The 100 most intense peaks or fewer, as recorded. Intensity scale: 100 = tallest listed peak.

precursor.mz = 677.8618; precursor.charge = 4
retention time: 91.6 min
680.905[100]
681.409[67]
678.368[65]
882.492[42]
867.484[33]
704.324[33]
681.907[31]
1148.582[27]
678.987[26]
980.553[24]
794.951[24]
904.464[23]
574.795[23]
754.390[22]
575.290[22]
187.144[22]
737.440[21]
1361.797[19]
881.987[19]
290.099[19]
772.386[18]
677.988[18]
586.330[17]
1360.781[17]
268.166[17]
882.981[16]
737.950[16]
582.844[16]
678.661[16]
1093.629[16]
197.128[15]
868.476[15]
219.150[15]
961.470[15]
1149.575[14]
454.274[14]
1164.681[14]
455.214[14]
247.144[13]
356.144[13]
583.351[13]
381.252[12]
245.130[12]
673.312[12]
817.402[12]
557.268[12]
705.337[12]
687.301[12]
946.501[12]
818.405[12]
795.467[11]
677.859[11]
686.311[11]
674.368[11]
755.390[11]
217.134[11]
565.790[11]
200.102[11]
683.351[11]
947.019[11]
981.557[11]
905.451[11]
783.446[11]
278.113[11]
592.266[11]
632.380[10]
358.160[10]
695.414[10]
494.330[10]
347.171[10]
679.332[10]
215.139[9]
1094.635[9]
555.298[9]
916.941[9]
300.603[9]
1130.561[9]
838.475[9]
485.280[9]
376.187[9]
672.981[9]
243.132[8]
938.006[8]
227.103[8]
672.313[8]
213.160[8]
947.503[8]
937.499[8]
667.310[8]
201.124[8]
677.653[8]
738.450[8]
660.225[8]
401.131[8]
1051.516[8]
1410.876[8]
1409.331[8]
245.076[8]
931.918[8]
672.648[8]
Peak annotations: 555.298 y4, 683.351 y5, 754.390 y6, 867.484 y7, 980.553 y8, 1093.629 y9, 1164.681 y10, 582.844 y10(2+), 632.380 y11(2+), 1360.781 y12, 680.905 y12(2+), 454.274 y12(3+), 737.440 y13(2+), 794.951 y14(2+), 838.475 y15(2+), 881.987 y16(2+), 946.501 y17(2+), 200.102 b2, 347.171 b3, 704.324 b6, 817.402 b7, 937.499 y17-18(2+), 557.268 b5-18, 686.311 b6-18, 687.301 b6-17, 677.859 precursor(4+), 268.166 internal PVA, 290.099 internal SSD, 358.160 internal LDE, 376.187 internal FLD, 494.330 internal PVALL, 583.351 y10(2+) isotope, 681.409 y12(2+) isotope, 681.907 y12(2+) 2nd isotope, 755.390 y6 isotope, 818.405 b7 isotope, 938.006 y17-18(2+) isotope, 981.557 y8 isotope, 1094.635 y9 isotope
Possible sequences:
- QAFLDELESSDLPVALLLAQHKDR	firm
Mods: none
Molecular formula: C120H194N32O39
Theoretical neutral mass: 2707.4181 Da
Error: -0.0 ppm
Backbone bonds with an ion: 17 of 23
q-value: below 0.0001
From protein: CDK-activating kinase assembly factor MAT1 (MNAT1, P51948)
Residues: 181-204
Measured neutral mass: 2707.418 Da
Stretches of unproven order: Q1-A2, L4-E6, H21-R24

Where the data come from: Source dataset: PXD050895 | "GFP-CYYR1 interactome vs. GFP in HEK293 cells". Source species: Homo sapiens. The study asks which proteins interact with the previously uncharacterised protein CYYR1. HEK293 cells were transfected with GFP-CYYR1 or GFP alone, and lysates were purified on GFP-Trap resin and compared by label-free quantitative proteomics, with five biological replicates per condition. Experimental condition: strain: HEK293; material: cell lysate; extract: GFP-Trap affinity pull-down. Protein digestion was performed with trypsin. MS/MS on Q Exactive HF-X, fragmentation by HCD.